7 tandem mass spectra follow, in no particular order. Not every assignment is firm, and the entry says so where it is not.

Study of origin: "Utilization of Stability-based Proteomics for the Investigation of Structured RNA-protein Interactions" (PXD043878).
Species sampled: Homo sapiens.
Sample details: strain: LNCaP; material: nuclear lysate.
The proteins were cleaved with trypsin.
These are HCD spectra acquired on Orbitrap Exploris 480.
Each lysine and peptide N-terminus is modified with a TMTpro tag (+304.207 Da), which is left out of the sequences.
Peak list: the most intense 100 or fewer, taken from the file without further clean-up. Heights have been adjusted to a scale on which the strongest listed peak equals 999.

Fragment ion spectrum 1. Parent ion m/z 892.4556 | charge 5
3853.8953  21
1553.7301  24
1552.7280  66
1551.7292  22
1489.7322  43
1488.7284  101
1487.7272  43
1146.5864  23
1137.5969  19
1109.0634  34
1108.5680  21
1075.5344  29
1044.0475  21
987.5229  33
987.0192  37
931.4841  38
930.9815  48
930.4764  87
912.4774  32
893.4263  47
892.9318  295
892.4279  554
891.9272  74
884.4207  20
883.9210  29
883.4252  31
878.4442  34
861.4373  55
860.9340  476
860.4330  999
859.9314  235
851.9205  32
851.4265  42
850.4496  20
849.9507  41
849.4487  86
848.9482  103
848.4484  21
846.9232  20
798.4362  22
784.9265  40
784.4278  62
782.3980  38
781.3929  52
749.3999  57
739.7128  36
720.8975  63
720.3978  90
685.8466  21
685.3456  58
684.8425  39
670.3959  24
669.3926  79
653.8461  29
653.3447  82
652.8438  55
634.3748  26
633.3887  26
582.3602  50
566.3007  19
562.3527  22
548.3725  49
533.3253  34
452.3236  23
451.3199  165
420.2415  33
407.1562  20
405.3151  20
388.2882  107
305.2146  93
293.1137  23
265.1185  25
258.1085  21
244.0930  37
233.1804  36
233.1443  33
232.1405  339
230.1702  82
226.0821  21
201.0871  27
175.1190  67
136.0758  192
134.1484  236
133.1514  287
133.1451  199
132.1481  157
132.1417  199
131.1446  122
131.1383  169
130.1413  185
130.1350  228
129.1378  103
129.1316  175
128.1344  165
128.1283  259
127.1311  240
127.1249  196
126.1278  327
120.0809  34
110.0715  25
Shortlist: {"DLTDEEKQEYLNEYEAEKIEYNESMK picked at isotope +1": "strong", "DLTDEEKQEYLN[+0.9840]EYEAEKIEYNESMK": "very weak"}
Either deamidation, or the instrument picked a heavier isotope.
Ions assigned, taking the likeliest candidate: reporter (126.1278), reporter (127.1249), reporter (127.1311), reporter (128.1283), reporter (128.1344), reporter (129.1316), reporter (129.1378), reporter (130.1350), reporter (130.1413), reporter (131.1383), reporter (131.1446), reporter (132.1417), reporter (132.1481), reporter (133.1451), reporter (133.1514), reporter (134.1484), imm. Y (136.0758), int. EA (201.0871), int. NE-H2O (226.0821), int. NE (244.0930), int. QE (258.1085), int. EY-CO (265.1185), int. EY (293.1137), intact tag (305.2146), int. NEY (407.1562), b1+ (420.2415), y1+ (451.3199), y1+ 13C (452.3236), b2+ (533.3253), int. EK (562.3527), y2+ (582.3602), int. AEK (633.3887), b3+ (634.3748), y3+ (669.3926), y3+ 13C (670.3959), b7++ (720.3978), b7++ 13C (720.8975), b4+ (749.3999), b8++ (784.4278), b8++ 13C (784.9265), y4+ (798.4362), b9++ (848.9482), b9++ 13C (849.4487), b9++ 13C2 (849.9507), a5+ (850.4496), b5-H2O+ (860.4330), b5-H2O+ 13C (861.4373), b5+ (878.4442), y5+ (912.4774), b10++ (930.4764), b10++ 13C (930.9815), b10++ 13C2 (931.4841), b11++ (987.0192), b11++ 13C (987.5229), b12++ (1044.0475), y6+ (1075.5344), b13++ (1108.5680), b13++ 13C (1109.0634)

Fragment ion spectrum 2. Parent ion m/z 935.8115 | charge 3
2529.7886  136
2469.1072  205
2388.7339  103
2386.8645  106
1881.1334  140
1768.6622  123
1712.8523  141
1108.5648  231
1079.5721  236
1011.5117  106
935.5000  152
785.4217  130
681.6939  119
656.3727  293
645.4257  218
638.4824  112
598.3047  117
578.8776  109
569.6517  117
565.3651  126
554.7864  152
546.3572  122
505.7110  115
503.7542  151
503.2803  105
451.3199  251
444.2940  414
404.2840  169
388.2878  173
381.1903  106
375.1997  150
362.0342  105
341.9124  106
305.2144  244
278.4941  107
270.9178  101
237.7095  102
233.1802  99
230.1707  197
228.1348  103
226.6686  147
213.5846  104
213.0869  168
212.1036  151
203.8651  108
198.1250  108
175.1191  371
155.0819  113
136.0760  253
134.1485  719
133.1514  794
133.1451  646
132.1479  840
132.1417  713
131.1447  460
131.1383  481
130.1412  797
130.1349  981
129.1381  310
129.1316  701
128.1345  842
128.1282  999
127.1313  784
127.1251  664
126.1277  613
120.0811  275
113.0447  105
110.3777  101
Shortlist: {"M[+15.9949]LSASTMLVQWEPPEEPN[+0.9840]GLVR": "weak", "MLSASTM[+15.9949]LVQWEPPEEPN[+0.9840]GLVR": "very weak"}
The doubt is over which residue is modified.
Ions assigned, taking the likeliest candidate: reporter (126.1277), reporter (127.1251), reporter (127.1313), reporter (128.1282), reporter (128.1345), reporter (129.1316), reporter (129.1381), reporter (130.1349), reporter (130.1412), reporter (131.1383), reporter (131.1447), reporter (132.1417), reporter (132.1479), reporter (133.1451), reporter (133.1514), reporter (134.1485), y1+ (175.1191), intact tag (305.2144), y4+ (444.2940), y10++ (554.7864), y6+ (656.3727), y7+ (785.4217), y9+ (1011.5117), y10+ (1108.5648)

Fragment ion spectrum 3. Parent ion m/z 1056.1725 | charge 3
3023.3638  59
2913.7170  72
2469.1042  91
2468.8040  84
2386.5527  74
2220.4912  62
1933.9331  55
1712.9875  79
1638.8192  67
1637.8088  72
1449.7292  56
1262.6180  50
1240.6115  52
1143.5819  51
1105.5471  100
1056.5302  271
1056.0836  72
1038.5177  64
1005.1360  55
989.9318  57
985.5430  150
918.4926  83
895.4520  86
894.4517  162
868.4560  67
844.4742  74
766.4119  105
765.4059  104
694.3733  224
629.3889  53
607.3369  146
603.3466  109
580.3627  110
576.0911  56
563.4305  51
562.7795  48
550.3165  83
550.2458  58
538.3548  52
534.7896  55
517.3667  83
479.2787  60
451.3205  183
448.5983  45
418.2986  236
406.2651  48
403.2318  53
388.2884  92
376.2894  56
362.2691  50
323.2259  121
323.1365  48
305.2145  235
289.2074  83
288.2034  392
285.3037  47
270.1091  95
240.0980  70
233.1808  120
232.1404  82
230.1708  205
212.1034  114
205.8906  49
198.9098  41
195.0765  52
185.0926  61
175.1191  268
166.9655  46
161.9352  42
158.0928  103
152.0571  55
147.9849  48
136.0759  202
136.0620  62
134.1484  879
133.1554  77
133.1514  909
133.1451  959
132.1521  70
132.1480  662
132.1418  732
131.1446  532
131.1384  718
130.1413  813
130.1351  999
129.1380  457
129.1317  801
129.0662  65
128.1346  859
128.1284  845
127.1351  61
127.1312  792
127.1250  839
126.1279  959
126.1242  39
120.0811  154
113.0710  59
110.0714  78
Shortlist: {"SSAGSAEQTAPGDSTGYM[+15.9949]EVSLDSLDLR picked at isotope +2": "strong"}
Ions assigned: reporter (126.1242), reporter (126.1279), reporter (127.1250), reporter (127.1312), reporter (127.1351), reporter (128.1284), reporter (128.1346), reporter (129.1317), reporter (129.1380), reporter (130.1351), reporter (130.1413), reporter (131.1384), reporter (131.1446), reporter (132.1418), reporter (132.1480), reporter (132.1521), reporter (133.1451), reporter (133.1514), reporter (133.1554), reporter (134.1484), imm. Y (136.0759), y1-NH3+ (158.0928), y1+ (175.1191), int. PGD (270.1091), y2+ (288.2034), y2+ 13C (289.2074), intact tag (305.2145), y3+ (403.2318), b2+ (479.2787), b3+ (550.3165), y5+ (603.3466), b4+ (607.3369), b5+ (694.3733), b6+ (765.4059), b6+ 13C (766.4119), b7+ (894.4517), b7+ 13C (895.4520), y8+ (918.4926), b9-H2O+ (1105.5471), y13-CH4SO+ (1449.7292), y15-CH4SO+ (1637.8088), y15-CH4SO+ 13C (1638.8192)

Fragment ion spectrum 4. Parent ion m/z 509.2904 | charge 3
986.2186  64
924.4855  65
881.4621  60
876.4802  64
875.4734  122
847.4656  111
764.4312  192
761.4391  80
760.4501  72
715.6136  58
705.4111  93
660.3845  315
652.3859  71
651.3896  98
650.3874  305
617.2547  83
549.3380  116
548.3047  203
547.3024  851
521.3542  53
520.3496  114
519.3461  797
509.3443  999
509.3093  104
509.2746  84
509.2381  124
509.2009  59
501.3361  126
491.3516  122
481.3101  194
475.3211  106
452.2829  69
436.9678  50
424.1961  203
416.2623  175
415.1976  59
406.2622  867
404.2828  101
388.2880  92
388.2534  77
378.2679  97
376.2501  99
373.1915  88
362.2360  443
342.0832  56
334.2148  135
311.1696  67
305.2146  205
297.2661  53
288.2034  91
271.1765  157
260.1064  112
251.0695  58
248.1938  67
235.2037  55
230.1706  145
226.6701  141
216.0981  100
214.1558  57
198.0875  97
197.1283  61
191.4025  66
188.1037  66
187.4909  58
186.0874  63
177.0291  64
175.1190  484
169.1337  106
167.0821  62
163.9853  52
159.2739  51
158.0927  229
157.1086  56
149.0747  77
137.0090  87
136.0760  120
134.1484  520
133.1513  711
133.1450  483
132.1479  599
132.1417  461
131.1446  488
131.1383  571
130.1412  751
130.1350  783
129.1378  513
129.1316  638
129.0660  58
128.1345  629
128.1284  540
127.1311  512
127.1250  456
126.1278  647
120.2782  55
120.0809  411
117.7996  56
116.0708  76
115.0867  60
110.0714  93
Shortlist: {"TLMNTIMQLR picked at isotope +1": "very strong"}
Ions assigned: reporter (126.1278), reporter (127.1250), reporter (127.1311), reporter (128.1284), reporter (128.1345), reporter (129.1316), reporter (129.1378), reporter (130.1350), reporter (130.1412), reporter (131.1383), reporter (131.1446), reporter (132.1417), reporter (132.1479), reporter (133.1450), reporter (133.1513), reporter (134.1484), y1-H2O+ (157.1086), y1-NH3+ (158.0927), y1+ (175.1190), int. NT-CO (188.1037), int. NT-H2O (198.0875), int. NT (216.0981), int. MQ (260.1064), y2-NH3+ (271.1765), y2+ (288.2034), intact tag (305.2146), int. IMQ (373.1915), a1+ (378.2679), b1+ (406.2622), y3+ (416.2623), a2+ (491.3516), b2-H2O+ (501.3361), b2+ (519.3461), b2+ 13C (520.3496), b2+ 13C2 (521.3542), y4+ (547.3024), y4+ 13C (548.3047), b3+ (650.3874), b3+ 13C (651.3896), y5+ (660.3845), y6+ (761.4391), b4+ (764.4312), b5-H2O+ (847.4656), y7+ (875.4734), y7+ 13C (876.4802)

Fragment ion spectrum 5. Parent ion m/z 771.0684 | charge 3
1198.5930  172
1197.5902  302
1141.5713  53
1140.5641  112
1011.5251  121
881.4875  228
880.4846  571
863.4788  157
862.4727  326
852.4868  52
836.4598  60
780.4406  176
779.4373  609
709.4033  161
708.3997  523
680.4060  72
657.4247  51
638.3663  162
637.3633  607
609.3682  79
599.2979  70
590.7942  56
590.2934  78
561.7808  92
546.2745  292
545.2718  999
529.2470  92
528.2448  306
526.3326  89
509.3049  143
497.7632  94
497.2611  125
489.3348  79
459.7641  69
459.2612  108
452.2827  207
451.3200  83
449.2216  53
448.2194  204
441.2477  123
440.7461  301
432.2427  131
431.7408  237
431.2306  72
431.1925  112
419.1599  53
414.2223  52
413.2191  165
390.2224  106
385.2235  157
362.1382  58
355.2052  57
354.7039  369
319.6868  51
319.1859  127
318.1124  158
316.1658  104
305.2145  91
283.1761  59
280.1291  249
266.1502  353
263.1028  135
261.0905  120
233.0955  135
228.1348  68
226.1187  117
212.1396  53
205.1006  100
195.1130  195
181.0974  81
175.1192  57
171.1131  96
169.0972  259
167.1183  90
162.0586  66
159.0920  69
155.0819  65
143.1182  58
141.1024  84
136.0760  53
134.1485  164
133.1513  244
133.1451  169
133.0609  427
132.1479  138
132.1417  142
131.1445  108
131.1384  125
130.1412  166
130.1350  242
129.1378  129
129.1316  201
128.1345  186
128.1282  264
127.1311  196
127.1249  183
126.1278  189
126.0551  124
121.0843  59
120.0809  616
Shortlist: {"FGQAATMEGIGAIGGTPPAFN": "strong"}
Ions assigned: imm. F (120.0809), imm. F 13C (121.0843), reporter (126.1278), reporter (127.1249), reporter (127.1311), reporter (128.1282), reporter (128.1345), reporter (129.1316), reporter (129.1378), reporter (130.1350), reporter (130.1412), reporter (131.1384), reporter (131.1445), reporter (132.1417), reporter (132.1479), reporter (133.1451), reporter (133.1513), reporter (134.1485), int. PA-CO (141.1024), int. GI-CO (143.1182), int. PP-CO (167.1183), int. PA (169.0972), int. GI (171.1131), int. PP (195.1130), int. TM-CO (205.1006), int. GIG (228.1348), int. TM (233.0955), int. ME (261.0905), y2-NH3+ (263.1028), int. PPA (266.1502), y2+ (280.1291), intact tag (305.2145), int. PAF (316.1658), int. MEG (318.1124), int. TME (362.1382), int. PPAF (413.2191), int. PPAF 13C (414.2223), int. TMEG (419.1599), y4-NH3+ (431.1925), y4+ (448.2194), y4+ 13C (449.2216), b1+ (452.2827), b2+ (509.3049), y5-NH3+ (528.2448), y5-NH3+ 13C (529.2470), y5+ (545.2718), y5+ 13C (546.2745), a3+ (609.3682), b3+ (637.3633), b3+ 13C (638.3663), a4+ (680.4060), b4+ (708.3997), b4+ 13C (709.4033), b5+ (779.4373), b5+ 13C (780.4406), a6+ (852.4868), b6-H2O+ (862.4727), b6-H2O+ 13C (863.4788), b6+ (880.4846), b6+ 13C (881.4875), b7+ (1011.5251), b8+ (1140.5641), b8+ 13C (1141.5713), b9+ (1197.5902), b9+ 13C (1198.5930)

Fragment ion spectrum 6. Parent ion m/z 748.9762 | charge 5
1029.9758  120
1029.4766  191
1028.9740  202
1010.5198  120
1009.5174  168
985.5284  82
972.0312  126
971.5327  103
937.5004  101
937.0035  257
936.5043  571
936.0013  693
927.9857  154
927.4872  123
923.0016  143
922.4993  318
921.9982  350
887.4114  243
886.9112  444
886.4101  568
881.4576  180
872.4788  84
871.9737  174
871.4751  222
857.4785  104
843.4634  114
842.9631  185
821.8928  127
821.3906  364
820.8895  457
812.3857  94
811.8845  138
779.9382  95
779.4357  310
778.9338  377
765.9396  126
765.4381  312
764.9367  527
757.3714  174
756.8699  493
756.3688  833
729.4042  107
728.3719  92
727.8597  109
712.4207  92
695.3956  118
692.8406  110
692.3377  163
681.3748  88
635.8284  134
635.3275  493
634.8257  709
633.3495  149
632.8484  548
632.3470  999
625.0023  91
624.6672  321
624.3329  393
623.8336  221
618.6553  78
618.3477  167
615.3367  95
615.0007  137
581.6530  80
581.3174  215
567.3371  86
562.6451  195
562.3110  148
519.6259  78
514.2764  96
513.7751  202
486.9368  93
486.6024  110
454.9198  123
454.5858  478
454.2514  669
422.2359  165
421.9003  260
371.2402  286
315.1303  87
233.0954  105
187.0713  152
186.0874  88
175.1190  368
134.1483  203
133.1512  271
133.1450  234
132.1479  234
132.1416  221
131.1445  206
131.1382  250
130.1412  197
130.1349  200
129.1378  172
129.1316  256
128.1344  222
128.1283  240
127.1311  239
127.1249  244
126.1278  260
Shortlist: {"GRRPQYSNPPVQGEVMEGADNQGAGEQGRPVR": "very strong"}
Ions assigned: reporter (126.1278), reporter (127.1249), reporter (127.1311), reporter (128.1283), reporter (128.1344), reporter (129.1316), reporter (129.1378), reporter (130.1349), reporter (130.1412), reporter (131.1382), reporter (131.1445), reporter (132.1416), reporter (132.1479), reporter (133.1450), reporter (133.1512), reporter (134.1483), y1+ (175.1190), int. QG (186.0874), int. GE (187.0713), int. QGE (315.1303), y3+ (371.2402), b8+++ (421.9003), b8+++ 13C (422.2359), b9+++ (454.2514), b9+++ 13C (454.5858), b9+++ 13C2 (454.9198), b10+++ (486.6024), b10+++ 13C (486.9368), y10++ (513.7751), y10++ 13C (514.2764), b11+++ (519.6259), b12+++ (562.3110), b12+++ 13C (562.6451), y5-NH3+ (567.3371), b13+++ (581.3174), b13+++ 13C (581.6530), b8-NH3++ (623.8336), b14+++ (624.3329), b14+++ 13C (624.6672), b14+++ 13C2 (625.0023), b8++ (632.3470), b8++ 13C (632.8484), b8++ 13C2 (633.3495), y12++ (634.8257), y12++ 13C (635.3275), y12++ 13C2 (635.8284), y13++ (692.3377), y13++ 13C (692.8406), y6-NH3+ (695.3956), y6+ (712.4207), y14++ (727.8597), b10++ (729.4042), y15++ (756.3688), y15++ 13C (756.8699), y15++ 13C2 (757.3714), b11++ (778.9338), b11++ 13C (779.4357), b11++ 13C2 (779.9382), y16-H2O++ (811.8845), y16-H2O++ 13C (812.3857), y16++ (820.8895), y16++ 13C (821.3906), y16++ 13C2 (821.8928), b12++ (842.9631), b12++ 13C (843.4634), b13++ (871.4751), b13++ 13C (871.9737), b13++ 13C2 (872.4788), y8-NH3+ (881.4576), y17++ (886.4101), y17++ 13C (886.9112), y17++ 13C2 (887.4114), b14-NH3++ (927.4872), b14-NH3++ 13C (927.9857), b14++ (936.0013), b14++ 13C (936.5043), b14++ 13C2 (937.0035), b14++ 13C3 (937.5004), b15++ (985.5284), y10-NH3+ (1009.5174), y10-NH3+ 13C (1010.5198), y20++ (1028.9740), y20++ 13C (1029.4766), y20++ 13C2 (1029.9758)

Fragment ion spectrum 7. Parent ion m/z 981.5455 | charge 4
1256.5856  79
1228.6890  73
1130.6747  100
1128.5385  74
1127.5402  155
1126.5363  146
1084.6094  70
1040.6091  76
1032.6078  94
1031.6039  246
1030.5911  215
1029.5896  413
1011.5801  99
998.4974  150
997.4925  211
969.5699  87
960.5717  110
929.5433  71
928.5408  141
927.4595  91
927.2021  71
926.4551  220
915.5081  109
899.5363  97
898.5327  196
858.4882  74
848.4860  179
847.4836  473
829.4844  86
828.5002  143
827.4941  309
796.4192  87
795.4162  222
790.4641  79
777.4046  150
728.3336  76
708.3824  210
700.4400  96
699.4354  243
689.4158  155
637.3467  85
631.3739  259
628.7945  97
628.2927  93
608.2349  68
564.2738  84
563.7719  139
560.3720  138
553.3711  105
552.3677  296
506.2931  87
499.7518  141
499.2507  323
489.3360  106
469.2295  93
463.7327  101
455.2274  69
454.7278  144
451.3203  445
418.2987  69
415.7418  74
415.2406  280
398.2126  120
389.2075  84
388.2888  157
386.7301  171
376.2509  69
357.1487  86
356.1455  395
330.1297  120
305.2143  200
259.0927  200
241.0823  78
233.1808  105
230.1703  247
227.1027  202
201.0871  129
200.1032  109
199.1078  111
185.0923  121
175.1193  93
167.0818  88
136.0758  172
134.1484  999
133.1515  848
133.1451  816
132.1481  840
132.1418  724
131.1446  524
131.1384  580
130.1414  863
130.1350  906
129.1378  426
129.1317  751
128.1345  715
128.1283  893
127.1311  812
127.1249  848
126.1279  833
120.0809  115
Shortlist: {"ALAETGIAVPSYYNPAAVNPMKFAEQEK picked at isotope +1": "moderate", "ALAETGIAVPSYYN[+0.9840]PAAVNPMKFAEQEK": "very weak"}
Either deamidation, or the instrument picked a heavier isotope.
Ions assigned, taking the likeliest candidate: imm. F (120.0809), reporter (126.1279), reporter (127.1249), reporter (127.1311), reporter (128.1283), reporter (128.1345), reporter (129.1317), reporter (129.1378), reporter (130.1350), reporter (130.1414), reporter (131.1384), reporter (131.1446), reporter (132.1418), reporter (132.1481), reporter (133.1451), reporter (133.1515), reporter (134.1484), imm. Y (136.0758), intact tag (305.2143), b1+ (376.2509), y1+ (451.3203), b2+ (489.3360), b3+ (560.3720), b4+ (689.4158), b5+ (790.4641), b6+ (847.4836), b6+ 13C (848.4860), y9++ (858.4882), y10++ (915.5081), b7+ (960.5717), b8+ (1031.6039), b8+ 13C (1032.6078), y14++ (1084.6094), b9+ (1130.6747)